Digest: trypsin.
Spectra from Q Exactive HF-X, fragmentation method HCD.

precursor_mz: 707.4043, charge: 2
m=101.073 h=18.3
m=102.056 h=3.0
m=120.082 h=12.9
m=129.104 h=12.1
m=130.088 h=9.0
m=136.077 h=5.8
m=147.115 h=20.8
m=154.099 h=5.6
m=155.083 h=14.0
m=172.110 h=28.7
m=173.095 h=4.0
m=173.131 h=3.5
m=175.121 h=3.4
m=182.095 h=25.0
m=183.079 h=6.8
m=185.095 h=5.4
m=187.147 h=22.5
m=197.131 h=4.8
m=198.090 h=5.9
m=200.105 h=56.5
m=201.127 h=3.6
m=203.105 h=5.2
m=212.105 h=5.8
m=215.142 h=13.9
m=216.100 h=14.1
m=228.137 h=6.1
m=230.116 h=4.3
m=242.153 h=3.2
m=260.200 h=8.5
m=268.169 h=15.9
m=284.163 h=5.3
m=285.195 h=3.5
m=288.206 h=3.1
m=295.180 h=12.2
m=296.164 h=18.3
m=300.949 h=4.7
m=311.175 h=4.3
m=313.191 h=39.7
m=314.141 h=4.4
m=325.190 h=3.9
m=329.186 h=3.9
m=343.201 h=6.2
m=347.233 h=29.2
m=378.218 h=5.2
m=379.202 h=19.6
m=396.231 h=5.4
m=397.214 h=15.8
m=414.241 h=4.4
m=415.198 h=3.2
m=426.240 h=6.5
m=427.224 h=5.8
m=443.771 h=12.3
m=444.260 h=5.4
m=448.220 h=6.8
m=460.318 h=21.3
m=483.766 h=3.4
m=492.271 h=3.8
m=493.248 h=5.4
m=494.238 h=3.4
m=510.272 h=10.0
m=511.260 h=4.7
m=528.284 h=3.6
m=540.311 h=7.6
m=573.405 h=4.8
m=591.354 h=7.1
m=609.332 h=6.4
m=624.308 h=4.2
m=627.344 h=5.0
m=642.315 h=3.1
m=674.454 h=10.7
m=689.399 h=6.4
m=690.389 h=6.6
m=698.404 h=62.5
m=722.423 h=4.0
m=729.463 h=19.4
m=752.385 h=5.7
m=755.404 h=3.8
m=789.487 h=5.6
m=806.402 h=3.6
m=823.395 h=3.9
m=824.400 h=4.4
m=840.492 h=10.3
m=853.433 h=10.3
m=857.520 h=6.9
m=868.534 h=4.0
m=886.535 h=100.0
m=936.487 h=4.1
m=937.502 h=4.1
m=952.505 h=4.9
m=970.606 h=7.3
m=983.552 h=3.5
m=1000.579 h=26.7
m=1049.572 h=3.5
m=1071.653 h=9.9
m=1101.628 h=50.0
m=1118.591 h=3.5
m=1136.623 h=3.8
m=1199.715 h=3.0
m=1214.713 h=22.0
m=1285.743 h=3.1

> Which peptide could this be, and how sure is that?
QAITNPDTIISIK
Match probability: 90%

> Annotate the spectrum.
886.54 y8; 698.40 parent-H2O++; 200.11 b2; 1101.63 y10; 313.19 b3; 347.23 y3; 172.11 a2; 1000.58 y9; 182.10 b2-H2O; 187.15 int(IT-CO); 1214.71 y11; 460.32 y4; 147.12 y1; 296.16 b3-NH3; 101.07 a1; 397.21 b4-NH3; 216.10 int(TN); 215.14 int(IT); 443.77 y8++; 295.18 b3-H2O; 129.10 y1-H2O; 674.45 y6; 510.27 b5-H2O; 130.09 y1-NH3; 260.20 y2; 540.31 int(PDTII); 183.08 b2-NH3; 426.24 int(ITNP); 198.09 int(TN-H2O); 212.11 int(NP); 427.22 int(PDTI); 789.49 y7; 396.23 b4-H2O; 627.34 int(PDTIIS); 573.41 y5; 197.13 int(IT-H2O); 511.26 b5-NH3; 314.14 int(PDT); 414.24 b4; 311.18 int(ITN-H2O); 936.49 b9-H2O; 329.19 int(ITN); 201.13 int(IS); 528.28 b5; 983.55 y9-NH3; 285.20 a3; 1049.57 b10-H2O; 173.13 int(IS-CO); 1285.74 y12

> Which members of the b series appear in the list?
b2, b3, b4 and b5.

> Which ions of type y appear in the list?
y1, y2, y3, y4, y5, y6, y7, y8, y9, y10, y11 and y12.